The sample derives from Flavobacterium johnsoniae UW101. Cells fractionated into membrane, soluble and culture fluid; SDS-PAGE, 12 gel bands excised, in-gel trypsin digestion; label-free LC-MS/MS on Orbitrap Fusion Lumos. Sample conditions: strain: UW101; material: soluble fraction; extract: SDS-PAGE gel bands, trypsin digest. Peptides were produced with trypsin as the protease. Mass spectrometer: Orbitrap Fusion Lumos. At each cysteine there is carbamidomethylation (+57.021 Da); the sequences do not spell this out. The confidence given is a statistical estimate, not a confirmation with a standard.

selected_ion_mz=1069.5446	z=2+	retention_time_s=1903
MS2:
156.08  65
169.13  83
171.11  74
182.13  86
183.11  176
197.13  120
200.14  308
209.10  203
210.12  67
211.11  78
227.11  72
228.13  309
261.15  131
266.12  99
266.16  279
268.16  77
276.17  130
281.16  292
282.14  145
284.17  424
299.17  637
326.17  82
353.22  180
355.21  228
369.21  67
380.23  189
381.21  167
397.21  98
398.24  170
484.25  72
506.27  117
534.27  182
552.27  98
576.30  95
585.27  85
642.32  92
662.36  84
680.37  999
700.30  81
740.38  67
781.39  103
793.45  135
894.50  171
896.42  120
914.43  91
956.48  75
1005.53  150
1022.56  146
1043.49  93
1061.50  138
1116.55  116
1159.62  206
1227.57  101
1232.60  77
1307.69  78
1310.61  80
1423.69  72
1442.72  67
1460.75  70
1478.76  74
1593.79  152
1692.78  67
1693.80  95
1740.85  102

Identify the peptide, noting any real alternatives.
QVAVFDTAFHQTIPVEAHK (0.99)

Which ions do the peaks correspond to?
[(680.37, "y6"), (299.17, "b3"), (284.17, "y2"), (228.13, "b2"), (200.14, "a2"), (281.16, "b3-H2O"), (266.16, "y2-H2O"), (355.21, "y3"), (1159.62, "y10"), (209.10, "int. AH"), (380.23, "b4-H2O"), (534.27, "int. PVEAH"), (894.50, "y8"), (398.24, "b4"), (381.21, "b4-NH3"), (1593.79, "y14"), (1005.53, "y18++"), (1022.56, "y9"), (282.14, "b3-NH3"), (793.45, "y7"), (197.13, "int. PV"), (1116.55, "b10"), (1740.85, "y15"), (1227.57, "b11-NH3"), (266.12, "int. HQ"), (397.21, "int. PVEA"), (642.32, "b6-H2O"), (662.36, "y6-H2O"), (169.13, "int. PV-CO"), (326.17, "int. PVE"), (211.11, "b2-NH3"), (1478.76, "y13"), (171.11, "int. VA"), (484.25, "y4"), (1460.75, "y13-H2O"), (210.12, "b2-H2O")]

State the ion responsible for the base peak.
m/z 680.37 represents y6, namely the last 6 residues (PVEAHK), charge 1+.

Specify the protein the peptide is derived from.
Acetate kinase (ackA, A5FE24), residues 142 to 160.

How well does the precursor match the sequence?
-9.8 ppm, based on a calculated m/z of 1069.5551.